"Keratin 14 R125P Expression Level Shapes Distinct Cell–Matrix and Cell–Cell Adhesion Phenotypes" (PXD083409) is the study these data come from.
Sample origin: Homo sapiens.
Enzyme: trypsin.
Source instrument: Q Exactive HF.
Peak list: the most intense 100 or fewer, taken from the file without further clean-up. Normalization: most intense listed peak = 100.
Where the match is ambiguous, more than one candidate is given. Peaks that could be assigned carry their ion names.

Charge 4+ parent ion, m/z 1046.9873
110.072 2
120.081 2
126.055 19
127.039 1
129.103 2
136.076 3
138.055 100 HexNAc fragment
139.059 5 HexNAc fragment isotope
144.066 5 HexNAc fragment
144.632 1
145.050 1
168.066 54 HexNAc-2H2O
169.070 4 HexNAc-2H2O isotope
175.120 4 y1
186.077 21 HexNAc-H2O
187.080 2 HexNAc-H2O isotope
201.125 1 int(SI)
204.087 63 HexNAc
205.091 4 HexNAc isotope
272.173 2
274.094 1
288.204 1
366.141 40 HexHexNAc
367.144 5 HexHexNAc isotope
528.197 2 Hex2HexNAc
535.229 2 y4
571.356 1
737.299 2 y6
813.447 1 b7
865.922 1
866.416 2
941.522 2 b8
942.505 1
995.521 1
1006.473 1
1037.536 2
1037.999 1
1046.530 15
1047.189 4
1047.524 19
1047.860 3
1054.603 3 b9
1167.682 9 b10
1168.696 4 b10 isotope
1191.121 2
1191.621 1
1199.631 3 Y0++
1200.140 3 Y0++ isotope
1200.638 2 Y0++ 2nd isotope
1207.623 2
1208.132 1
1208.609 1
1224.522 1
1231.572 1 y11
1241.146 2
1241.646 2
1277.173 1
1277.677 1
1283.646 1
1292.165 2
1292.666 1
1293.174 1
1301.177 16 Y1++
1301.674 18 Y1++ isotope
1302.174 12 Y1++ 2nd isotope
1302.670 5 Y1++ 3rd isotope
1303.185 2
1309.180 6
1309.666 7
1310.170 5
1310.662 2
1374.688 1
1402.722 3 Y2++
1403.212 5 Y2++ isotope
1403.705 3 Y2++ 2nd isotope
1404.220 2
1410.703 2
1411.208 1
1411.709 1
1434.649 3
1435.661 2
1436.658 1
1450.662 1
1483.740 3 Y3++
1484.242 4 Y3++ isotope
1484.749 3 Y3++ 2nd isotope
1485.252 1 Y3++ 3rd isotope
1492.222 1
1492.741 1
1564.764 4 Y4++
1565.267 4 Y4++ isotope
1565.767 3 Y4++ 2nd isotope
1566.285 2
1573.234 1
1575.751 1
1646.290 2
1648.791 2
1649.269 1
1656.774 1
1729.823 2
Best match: KIESINQQLLPLGNISDNMDR with an N-glycan of about 1785 Da, composition not settled, taking the precursor as the M+2 isotope peak, probability 0.90